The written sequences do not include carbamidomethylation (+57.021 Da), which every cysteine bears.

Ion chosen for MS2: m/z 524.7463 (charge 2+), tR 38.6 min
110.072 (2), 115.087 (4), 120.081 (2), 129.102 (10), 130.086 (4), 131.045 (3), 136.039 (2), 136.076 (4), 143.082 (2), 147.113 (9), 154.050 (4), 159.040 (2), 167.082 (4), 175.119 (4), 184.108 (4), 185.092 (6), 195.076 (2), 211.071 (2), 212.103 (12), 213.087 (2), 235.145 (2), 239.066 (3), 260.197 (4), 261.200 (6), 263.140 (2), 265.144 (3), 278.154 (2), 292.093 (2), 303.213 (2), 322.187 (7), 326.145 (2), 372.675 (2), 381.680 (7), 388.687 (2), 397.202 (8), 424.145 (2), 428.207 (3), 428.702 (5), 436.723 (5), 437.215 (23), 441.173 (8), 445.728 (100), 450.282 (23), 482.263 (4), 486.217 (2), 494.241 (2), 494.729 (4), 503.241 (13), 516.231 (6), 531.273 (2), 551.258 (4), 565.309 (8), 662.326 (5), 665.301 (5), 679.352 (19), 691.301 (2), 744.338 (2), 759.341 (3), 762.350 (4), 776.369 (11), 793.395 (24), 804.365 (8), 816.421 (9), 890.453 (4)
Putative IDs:
* (+43.01)-DPNNDFRK (99%)
Modifications: carbamylation on the N-terminus
Formula: C43H65N15O16
Monoisotopic mass: 1047.4734 Da
Protein: Thioredoxin domain-containing protein 17 (TXNDC17, Q9BRA2)
Species: Homo sapiens
Precursor neutral mass: 1047.478 Da
Residues the ladder does not order: none
Fragment ions: imm. F (120.081); y1-H2O (129.102); y1-NH3 (130.086); a1 (131.045); y1 (147.113); b1 (159.040); PN-CO internal (184.108); PN internal (212.103); y2 (303.213); PNN internal (326.145); y6-NH3 2+ (388.687); y6 2+ (397.202); y7-H2O 2+ (436.723); y7-NH3 2+ (437.215); PNND internal (441.173); y7 2+ (445.728); y3 (450.282); precursor-NH3 2+ (516.231); y4 (565.309); y5-NH3 (662.326); y5 (679.352); PNNDFR internal (744.338); y6-NH3 (776.369); y6 (793.395); y7 (890.453)

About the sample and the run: In terms of species, the sample is from Homo sapiens. Experimental condition: material: cell line; strain: SNU119. Proteins were subjected to digestion with trypsin. Fragmentation used: HCD.